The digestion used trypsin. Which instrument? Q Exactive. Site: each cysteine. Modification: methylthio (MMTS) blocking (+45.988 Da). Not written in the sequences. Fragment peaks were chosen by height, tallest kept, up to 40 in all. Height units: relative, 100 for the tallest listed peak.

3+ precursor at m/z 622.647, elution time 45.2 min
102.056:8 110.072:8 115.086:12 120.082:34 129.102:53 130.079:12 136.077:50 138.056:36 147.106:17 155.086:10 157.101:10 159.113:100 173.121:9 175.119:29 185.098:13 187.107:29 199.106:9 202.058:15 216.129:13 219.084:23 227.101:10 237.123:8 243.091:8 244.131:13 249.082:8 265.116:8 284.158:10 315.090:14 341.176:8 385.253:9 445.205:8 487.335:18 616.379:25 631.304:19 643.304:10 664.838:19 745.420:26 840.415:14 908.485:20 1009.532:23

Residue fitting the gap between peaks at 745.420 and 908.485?
The peaks are 163.065 apart, matching tyrosine (Y) with residue mass 163.063.

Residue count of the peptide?
Number of residues: 16.

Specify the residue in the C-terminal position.
Arginine (R)

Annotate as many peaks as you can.
175.119: y1
487.335: y4
616.379: y5
745.420: y6
908.485: y7
1009.532: y8
840.415: y14 2+
187.107: b2
631.304: b6
159.113: a2
199.106: int. PE-CO
227.101: int. PE
237.123: int. TY-CO
244.131: int. KD
265.116: int. TY
445.205: int. SKDN
102.056: immonium E
136.077: immonium Y

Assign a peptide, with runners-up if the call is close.
SVSKDNPETYEEALKR
ID confidence: 0.99
Next best: none in contention